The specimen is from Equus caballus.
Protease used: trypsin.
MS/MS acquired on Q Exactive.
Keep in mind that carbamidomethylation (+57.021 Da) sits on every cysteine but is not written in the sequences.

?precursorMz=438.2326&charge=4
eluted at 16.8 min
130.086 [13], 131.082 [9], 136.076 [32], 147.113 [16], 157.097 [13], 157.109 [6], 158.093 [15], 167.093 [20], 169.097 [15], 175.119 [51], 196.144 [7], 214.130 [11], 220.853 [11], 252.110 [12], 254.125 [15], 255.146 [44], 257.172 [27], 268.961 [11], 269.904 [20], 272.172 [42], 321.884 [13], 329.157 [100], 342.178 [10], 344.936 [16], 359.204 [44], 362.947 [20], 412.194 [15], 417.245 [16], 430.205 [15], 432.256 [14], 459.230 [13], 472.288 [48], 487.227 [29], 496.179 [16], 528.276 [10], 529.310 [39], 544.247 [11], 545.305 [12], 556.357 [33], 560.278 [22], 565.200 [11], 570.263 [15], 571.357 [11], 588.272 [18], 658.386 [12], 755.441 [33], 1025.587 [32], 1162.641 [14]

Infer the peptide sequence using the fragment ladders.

The precursor at m/z 438.2326, charge 4+, has a neutral mass of 1748.901 Da.

Beginning at water plus a proton (19.018), read the y ions from the C-terminus:
y1 175.119: +156.101 = R
y2 272.172: +97.053 = P
y3 359.204: +87.032 = S
y4 472.288: +113.084 = L/I
y5 571.357: +99.069 = V
y6 658.386: +87.029 = S
y7 755.441: +97.055 = P
y9 1025.587: +270.146 = maybe N + R; order not shown
y10 1162.641: +137.054 = H
Step from the last y ion to MH+: 587.27 = a gap, not read here

The b ladder begins at 1.007 (a proton) and is read from the N-terminus:
b2 214.130: +213.123 = maybe G + R, or N + V; order not shown
b3 329.157: +115.027 = D
b4 430.205: +101.048 = T
b5 487.227: +57.022 = G
b6 588.272: +101.045 = T

Result: {213.123}DTGTH{270.146}PSVLSPR, incomplete where a mass is shown. L stands for leucine or isoleucine, which have the same mass.

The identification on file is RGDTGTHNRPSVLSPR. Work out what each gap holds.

213.123: RG, 213.123 by calculation
270.146: NR, 270.144 by calculation
The peptide's calculated mass is 1748.903 Da.

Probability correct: 99%
Assigned peaks: y1 175.119; y2 272.172; y3 359.204; y4 472.288; y5 571.357; y6 658.386; y7 755.441; y9 1025.587; y10 1162.641; b2 214.130; b3 329.157; b4 430.205; b5 487.227; b6 588.272; y1-18 157.109; y1-17 158.093; y2-17 255.146; y3-17 342.178; b4-18 412.194; b6-18 570.263; a5 459.230; a6 560.278; internal HN 252.110